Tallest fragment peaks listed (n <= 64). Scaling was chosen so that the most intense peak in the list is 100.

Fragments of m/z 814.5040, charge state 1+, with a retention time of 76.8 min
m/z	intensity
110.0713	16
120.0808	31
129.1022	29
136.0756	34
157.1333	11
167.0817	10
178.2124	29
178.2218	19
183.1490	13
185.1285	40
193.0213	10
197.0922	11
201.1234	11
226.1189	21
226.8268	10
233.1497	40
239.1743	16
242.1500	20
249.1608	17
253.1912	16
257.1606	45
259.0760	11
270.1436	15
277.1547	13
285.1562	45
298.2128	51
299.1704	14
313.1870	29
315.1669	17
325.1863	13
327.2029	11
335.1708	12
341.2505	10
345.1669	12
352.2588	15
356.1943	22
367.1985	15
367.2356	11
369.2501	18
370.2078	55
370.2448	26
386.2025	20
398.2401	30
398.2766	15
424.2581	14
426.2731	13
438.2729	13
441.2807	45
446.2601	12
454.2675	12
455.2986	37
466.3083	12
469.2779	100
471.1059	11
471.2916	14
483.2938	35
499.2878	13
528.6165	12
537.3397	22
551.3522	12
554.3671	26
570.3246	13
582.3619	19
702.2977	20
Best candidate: LAIAGGVTL [very high]
Theoretical neutral mass: 813.4960 Da
Matched intensity: 24%
Protein's organism: Homo sapiens
Peak annotations: [(157.13, "a_2"), (185.13, "b_2"), (233.15, "y_2"), (298.21, "b_3"), (369.25, "b_4"), (398.28, "a_5"), (426.27, "b_5"), (446.26, "y_5"), (455.30, "a_6"), (483.29, "b_6"), (499.29, "y_6-H2O"), (554.37, "a_7"), (582.36, "b_7")]

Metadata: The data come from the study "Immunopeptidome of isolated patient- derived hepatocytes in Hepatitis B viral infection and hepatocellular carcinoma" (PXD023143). The biological material was derived from Homo sapiens. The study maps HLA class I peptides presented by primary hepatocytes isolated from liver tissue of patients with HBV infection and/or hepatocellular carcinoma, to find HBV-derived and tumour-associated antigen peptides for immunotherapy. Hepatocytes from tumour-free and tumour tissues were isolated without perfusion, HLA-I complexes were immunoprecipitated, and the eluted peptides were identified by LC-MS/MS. The sample: extract: HLA-I bound peptides (immunoprecipitation). The analysis was done without digesting the sample with a protease. Acquisition: HCD on Orbitrap Fusion Lumos.